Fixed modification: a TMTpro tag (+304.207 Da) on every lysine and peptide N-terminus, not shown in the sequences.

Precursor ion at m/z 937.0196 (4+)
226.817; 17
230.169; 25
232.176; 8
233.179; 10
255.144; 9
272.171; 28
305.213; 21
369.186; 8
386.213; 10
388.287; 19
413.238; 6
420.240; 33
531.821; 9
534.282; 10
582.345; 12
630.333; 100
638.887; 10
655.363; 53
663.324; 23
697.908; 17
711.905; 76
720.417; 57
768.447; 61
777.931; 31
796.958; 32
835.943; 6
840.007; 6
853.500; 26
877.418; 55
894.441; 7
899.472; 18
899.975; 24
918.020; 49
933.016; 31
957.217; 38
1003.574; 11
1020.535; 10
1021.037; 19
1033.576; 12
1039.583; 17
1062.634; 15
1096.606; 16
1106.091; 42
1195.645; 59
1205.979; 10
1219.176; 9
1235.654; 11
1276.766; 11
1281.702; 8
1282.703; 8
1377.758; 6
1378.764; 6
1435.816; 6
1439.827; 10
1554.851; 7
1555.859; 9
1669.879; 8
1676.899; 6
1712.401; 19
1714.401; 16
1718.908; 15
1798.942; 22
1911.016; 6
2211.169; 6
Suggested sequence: DNEVDKILGLEIGADDYITKPFNPR, confident
Mods: only the fixed ones; Molecular formula: C150[13C]21H273N35[15N]6O51; Theoretical neutral mass: 3744.0556 Da; Error: -1.7 ppm; Explained intensity: 64%; Cleavages seen: 20 of 24; Residues whose order the peaks leave open: V4-D5, G13-A14, P21-F22, P24-R25
Peak annotations:
272.171: y2
386.213: y3
630.333: y5
1062.634: y6
531.821: y6++
582.345: y7++
1276.766: y8
638.887: y8++
1439.827: y9
720.417: y9++
1554.851: y10
777.931: y10++
1669.879: y11
899.472: y13++
1911.016: y14
1020.535: y15++
420.240: b1
534.282: b2
663.324: b3
877.418: b5
655.363: b6++
711.905: b7++
768.447: b8++
796.958: b9++
853.500: b10++
918.020: b11++
255.144: y2-NH3
369.186: y3-NH3
413.238: internal-LGLE
305.213: whole tag
899.975: y13++ iso1
1021.037: y15++ iso1
1555.859: y10 iso1

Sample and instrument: Proteolysis was carried out with trypsin. Tandem mass spectra were obtained on Orbitrap Fusion Lumos.